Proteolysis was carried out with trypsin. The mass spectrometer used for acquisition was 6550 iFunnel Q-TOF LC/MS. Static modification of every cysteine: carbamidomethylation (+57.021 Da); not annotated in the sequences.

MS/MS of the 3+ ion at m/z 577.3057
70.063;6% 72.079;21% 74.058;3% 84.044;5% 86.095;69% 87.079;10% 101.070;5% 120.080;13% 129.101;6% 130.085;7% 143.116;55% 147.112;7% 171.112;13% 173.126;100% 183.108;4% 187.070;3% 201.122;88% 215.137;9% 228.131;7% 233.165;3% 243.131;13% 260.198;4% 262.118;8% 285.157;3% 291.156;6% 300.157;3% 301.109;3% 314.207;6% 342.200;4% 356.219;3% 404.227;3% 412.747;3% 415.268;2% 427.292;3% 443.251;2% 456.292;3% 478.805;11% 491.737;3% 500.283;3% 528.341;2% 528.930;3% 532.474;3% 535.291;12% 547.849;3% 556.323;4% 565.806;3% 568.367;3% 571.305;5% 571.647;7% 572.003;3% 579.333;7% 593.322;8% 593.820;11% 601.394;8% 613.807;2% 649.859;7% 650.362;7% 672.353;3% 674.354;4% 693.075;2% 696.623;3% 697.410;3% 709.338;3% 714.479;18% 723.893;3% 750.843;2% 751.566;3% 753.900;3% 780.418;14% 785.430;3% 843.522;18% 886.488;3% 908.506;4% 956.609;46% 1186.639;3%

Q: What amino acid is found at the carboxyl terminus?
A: Lysine (K).

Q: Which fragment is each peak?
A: 147.112 = y1 +K; 535.291 = y5; 672.353 = y6 +H; 785.430 = y7 +L; 886.488 = y8 +T; 500.283 = y9++ +L; 593.322 = y11++ +GE; 649.859 = y12++ +I; 780.418 = y15++ +GGF; 171.112 = b2 +GL; 228.131 = b3 +G; 285.157 = b4 +G; 129.101 = y1-H2O; 130.085 = y1-NH3; 143.116 = a2; 571.305 = p-H2O+++; 571.647 = p-NH3+++; 262.118 = internal-GGF; 300.157 = internal-IGE; 70.063 = imm. P; 84.044 = imm. E-H2O; 86.095 = imm. L/I; 120.080 = imm. F; 593.820 = y11++ iso1; 650.362 = y12++ iso1

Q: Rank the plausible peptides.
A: GLGGFIGELTLHPFGSK (90%)

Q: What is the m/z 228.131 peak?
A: The signal at m/z 228.131 corresponds to b3, namely the first 3 residues (GLG), charge 1+.

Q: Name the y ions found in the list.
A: y1, y5, y6, y7, y8, y9, y11, y12 and y15.

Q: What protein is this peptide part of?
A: ATP synthase subunit a (atpB, A0ABR6V6L6), residues 175 to 191.

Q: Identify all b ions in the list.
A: b2, b3 and b4.